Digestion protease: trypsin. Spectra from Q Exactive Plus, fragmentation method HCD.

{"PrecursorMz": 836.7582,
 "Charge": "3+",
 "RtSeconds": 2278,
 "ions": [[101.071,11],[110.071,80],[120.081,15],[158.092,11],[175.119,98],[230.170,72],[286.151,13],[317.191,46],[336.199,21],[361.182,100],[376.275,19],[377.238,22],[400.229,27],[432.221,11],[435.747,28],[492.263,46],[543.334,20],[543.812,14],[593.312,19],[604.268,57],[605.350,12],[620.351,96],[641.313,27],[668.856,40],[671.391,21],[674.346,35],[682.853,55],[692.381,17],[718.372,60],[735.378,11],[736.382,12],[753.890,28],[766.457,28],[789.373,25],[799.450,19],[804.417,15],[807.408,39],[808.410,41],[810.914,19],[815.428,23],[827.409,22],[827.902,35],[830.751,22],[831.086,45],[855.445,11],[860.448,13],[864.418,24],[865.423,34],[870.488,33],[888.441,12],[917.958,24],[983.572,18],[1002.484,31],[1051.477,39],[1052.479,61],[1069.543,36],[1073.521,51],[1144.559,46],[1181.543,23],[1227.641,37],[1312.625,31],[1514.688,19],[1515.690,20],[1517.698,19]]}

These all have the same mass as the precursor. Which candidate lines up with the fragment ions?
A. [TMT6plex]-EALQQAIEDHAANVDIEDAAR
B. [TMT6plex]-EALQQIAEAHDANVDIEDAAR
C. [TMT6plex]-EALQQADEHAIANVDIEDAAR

A, [TMT6plex]-EALQQAIEDHAANVDIEDAAR. Matched b and y ions per candidate: 22 for A, 17 for B and 17 for C.

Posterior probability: 99%
Fragment assignments:
101.071: Imm-Q
110.071: Imm-H
158.092: y1-NH3
175.119: y1
230.170: cleaved tag
317.191: y3
432.221: y4
543.334: b3
641.313: y12(2+)
671.391: b4
674.346: y6
682.853: b10(2+)
718.372: b11(2+)
753.890: b12(2+)
789.373: y7
799.450: b5
810.914: b13(2+)
830.751: precursor-H2O(3+)
831.086: precursor-NH3(3+)
860.448: b14(2+)
870.488: b6
888.441: y8
917.958: b15(2+)
983.572: b7
1002.484: y9
1073.521: y10
1144.559: y11
1227.641: b9
Probable co-eluting peptide: [TMT6plex]-SFEVDEDGFLQR (2+), giving b3 593.312, y5 620.351, b4 692.381, y6 735.378, b5 807.408, y7 864.418, b7 1051.477